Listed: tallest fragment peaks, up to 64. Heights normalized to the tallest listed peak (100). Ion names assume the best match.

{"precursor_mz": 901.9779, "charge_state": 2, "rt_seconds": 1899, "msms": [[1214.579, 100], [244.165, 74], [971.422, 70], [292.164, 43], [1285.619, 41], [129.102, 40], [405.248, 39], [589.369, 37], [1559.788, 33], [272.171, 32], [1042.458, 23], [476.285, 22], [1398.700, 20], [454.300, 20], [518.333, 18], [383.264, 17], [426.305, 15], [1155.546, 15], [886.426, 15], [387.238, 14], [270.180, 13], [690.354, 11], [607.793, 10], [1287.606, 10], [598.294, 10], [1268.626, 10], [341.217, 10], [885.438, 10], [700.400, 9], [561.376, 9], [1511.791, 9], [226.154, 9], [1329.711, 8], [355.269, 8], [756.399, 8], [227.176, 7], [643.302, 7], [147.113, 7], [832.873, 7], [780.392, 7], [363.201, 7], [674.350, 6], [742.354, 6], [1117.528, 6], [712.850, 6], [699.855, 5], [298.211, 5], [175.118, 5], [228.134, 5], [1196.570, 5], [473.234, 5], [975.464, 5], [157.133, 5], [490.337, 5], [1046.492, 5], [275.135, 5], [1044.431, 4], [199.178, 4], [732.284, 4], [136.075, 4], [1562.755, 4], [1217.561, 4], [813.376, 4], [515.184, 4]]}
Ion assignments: y1-H2O 129.102; imm Y 136.075; y1 147.113; int. II-CO 199.178; y2-H2O 226.154; int. II 227.176; y2 244.165; b2-NH3 275.135; b2 292.164; int. IIA 298.211; int. KII 355.269; b3-H2O 387.238; b3 405.248; int. KIIA 426.305; y5 473.234; a4 490.337; b4 518.333; a5 561.376; b5 589.369; y12^2 607.793; y14^2 699.855; y7 700.400; y15^2 756.399; b15^2 780.392; y10 1046.492; y11 1117.528; y12-H2O 1196.570; y12 1214.579; y13 1285.619; y14 1398.700; y15 1511.791; b15 1559.788
Rank 1: YKIIAPAAC(cam)DKVGGDPK
Est. probability: 99%
Modified residues: carbamidomethylation on C9; Elemental formula: C80H131N21O24S; Monoisotopic mass: 1801.9397 Da; Precursor mass error: +0.9 ppm; Explained intensity: 61%; Cleavages seen: 10 of 16; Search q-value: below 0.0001; Order not fixed by the main ion series: Y1-K2, A8-D10, K11-V12, G13-D15

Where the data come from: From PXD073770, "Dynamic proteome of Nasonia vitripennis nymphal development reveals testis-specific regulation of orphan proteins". This one is from Nasonia vitripennis. The protein sample was treated with trypsin for digestion. The spectra were recorded on Q Exactive HF.